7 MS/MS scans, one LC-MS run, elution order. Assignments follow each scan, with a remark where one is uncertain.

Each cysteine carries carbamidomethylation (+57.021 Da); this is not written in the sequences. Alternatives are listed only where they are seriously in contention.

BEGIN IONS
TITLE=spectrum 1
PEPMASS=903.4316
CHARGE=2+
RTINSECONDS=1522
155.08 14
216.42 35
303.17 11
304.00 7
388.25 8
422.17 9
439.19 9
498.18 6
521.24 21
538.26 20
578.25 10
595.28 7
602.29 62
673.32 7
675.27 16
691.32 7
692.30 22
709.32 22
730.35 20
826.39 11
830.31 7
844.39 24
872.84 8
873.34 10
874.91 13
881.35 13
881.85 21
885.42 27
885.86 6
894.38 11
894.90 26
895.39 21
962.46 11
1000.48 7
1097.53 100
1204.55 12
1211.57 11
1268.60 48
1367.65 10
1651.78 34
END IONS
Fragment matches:
* 303.17 = y_3 +AGR
* 602.29 = y_6 +P(ox)GE
* 673.32 = y_7 +A
* 730.35 = y_8 +G
* 844.39 = y_9 +N
* 1000.48 = y_11 +GV
* 1097.53 = y_12 +P
* 1211.57 = y_13 +N
* 1268.60 = y_14 +G
* 1367.65 = y_15 +V
* 1651.78 = y_18 +P(ox)GN
* 826.39 = y_18^2+
* 874.91 = y_19^2+ +P
* 155.08 = b_2 +GP
* 439.19 = b_5 +P(ox)GN
* 538.26 = b_6 +V
* 595.28 = b_7 +G
* 709.32 = b_8 +N
* 962.46 = b_11 +PGV
* 1204.55 = b_14 +NGA
* 422.17 = b_5-NH3
* 521.24 = b_6-NH3
* 578.25 = b_7-NH3
* 691.32 = b_8-H2O
* 692.30 = b_8-NH3
* 894.90 = p-NH3^2+
What it could be:
  GPP(ox)GNVGNPGVNGAP(ox)GEAGR | moderate

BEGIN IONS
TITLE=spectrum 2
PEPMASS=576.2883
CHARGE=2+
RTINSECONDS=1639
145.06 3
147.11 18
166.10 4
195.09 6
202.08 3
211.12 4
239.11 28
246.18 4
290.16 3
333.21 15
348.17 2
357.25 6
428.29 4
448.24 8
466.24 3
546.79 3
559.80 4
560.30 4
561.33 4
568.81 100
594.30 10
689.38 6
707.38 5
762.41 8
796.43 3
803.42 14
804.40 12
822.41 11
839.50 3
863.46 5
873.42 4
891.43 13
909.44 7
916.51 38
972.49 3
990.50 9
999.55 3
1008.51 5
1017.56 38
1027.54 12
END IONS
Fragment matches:
* 147.11 = y_1 +K
* 428.29 = y_4 +PAL
* 762.41 = y_7 +GYN
* 863.46 = y_8 +T
* 145.06 = b_2 +SG
* 202.08 = b_3 +G
What it could be:
  SGGSTGYNPALK | high

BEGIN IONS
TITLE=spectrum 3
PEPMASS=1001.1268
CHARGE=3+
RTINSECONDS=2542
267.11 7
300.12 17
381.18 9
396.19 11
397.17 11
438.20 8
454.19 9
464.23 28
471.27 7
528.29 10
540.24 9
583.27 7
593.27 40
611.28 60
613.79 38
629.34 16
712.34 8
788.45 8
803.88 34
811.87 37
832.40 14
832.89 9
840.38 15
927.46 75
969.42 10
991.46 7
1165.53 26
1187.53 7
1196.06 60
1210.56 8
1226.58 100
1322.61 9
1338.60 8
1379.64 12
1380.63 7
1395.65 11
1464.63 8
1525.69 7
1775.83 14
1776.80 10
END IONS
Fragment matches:
* 471.27 = y_5
* 528.29 = y_6 +G
* 629.34 = y_7 +T
* 927.46 = y_10 +P(ox)GQ
* 464.23 = y_10^2+
* 1226.58 = y_13 +P(ox)GE
* 613.79 = y_13^2+
* 1525.69 = y_16 +P(ox)GE
* 811.87 = y_17^2+ +P
* 840.38 = y_18^2+ +G
* 1196.06 = y_25^2+
* 396.19 = b_5
* 540.24 = b_7 +SG
* 611.28 = b_8 +A
* 1322.61 = b_15
* 1379.64 = b_16 +G
* 1187.53 = y_25-NH3^2+
* 593.27 = b_8-H2O
* 300.12 = int. P(ox)GE
* 397.17 = int. PP(ox)GE
What it could be:
  GPP(ox)GASGAPGPQGFQGPP(ox)GEP(ox)GEP(ox)GQTGPAGAR | very low

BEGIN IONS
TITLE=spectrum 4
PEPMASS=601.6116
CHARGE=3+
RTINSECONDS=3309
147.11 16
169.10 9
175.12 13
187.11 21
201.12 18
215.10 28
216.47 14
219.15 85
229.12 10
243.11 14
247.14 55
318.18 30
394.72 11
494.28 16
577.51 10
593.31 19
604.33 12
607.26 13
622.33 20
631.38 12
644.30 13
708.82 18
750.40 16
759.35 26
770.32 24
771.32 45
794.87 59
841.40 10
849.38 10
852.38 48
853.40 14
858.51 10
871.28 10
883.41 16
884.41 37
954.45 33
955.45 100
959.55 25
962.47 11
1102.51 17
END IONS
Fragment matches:
* 175.12 = y_1 +R
* 494.28 = y_4 +YGV
* 622.33 = y_5 +Q
* 750.40 = y_6 +Q
* 644.30 = y_11^2+
* 708.82 = y_12^2+ +E
* 759.35 = y_13^2+ +T
* 794.87 = y_14^2+ +A
* 852.38 = y_15^2+ +D
* 215.10 = b_2 +VD
* 187.11 = a_2
What it could be:
  VDATEESDLAQQYGVR + a sodium ion in place of a proton (+21.982 Da) (site open) | high

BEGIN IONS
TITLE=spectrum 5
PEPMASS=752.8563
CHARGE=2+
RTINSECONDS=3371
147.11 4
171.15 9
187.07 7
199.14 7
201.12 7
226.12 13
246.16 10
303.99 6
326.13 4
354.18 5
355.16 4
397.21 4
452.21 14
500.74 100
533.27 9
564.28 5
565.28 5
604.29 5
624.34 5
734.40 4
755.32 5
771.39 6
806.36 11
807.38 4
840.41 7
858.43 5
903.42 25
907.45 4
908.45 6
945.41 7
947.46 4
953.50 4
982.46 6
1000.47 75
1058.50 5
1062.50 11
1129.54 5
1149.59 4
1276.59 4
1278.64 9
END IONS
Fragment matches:
* 147.11 = y_1 +K
* 947.46 = y_9
* 1062.50 = y_10 +D
* 1276.59 = y_12 +DV
* 771.39 = y_7-H2O
* 326.13 = b_3-H2O
* 201.12 = a_2
What it could be:
  EVDVDGTVEEDLGK | moderate

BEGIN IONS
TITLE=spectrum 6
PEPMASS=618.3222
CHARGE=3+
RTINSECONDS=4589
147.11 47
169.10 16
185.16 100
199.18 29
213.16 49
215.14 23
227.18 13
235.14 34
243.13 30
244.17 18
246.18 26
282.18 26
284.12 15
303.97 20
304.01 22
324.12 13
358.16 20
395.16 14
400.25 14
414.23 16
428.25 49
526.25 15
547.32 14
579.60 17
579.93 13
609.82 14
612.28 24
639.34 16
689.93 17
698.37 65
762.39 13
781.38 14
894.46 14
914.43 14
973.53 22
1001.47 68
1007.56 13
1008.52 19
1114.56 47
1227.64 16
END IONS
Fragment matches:
* 147.11 = y_1 +K
* 246.18 = y_2 +V
* 400.25 = y_4 +GP
* 547.32 = y_5 +F
* 914.43 = y_8 +DDH
* 1001.47 = y_9 +S
* 1114.56 = y_10 +L
* 1227.64 = y_11 +L
* 698.37 = y_13^2+ +PA
* 213.16 = b_2 +VL
* 185.16 = a_2
* 169.10 = int. PA
* 199.18 = int. LL-CO
* 215.14 = int. LE-CO
* 227.18 = int. LL
* 243.13 = int. LE
* 282.18 = int. PAL
* 284.12 = int. DPA
* 358.16 = int. LED
What it could be:
  VLEDPALLSDDHFGPVK via the M+1 peak | very high

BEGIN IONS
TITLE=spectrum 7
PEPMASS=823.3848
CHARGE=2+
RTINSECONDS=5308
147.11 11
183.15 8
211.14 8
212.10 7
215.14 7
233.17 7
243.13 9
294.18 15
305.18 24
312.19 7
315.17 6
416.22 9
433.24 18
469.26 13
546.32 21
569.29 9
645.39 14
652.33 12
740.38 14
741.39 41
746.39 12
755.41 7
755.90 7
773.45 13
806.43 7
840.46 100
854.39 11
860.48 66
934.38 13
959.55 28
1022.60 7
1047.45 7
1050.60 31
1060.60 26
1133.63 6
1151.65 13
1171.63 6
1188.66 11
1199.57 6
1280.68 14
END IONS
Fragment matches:
* 147.11 = y_1 +K
* 934.38 = y_7
* 1047.45 = y_8 +I
* 243.13 = b_2 +LE
* 416.22 = y_4-CH4SO
* 215.14 = a_2
What it could be:
  LEENLIFFCQ(deam)M(ox)GK | low

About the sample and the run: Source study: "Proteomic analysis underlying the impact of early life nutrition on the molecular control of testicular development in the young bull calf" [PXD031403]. Derived from Bos taurus. Recorded for this sample: material: testes parenchyma. The proteins underwent trypsin digestion. Instrument: Q Exactive (fragmentation by HCD).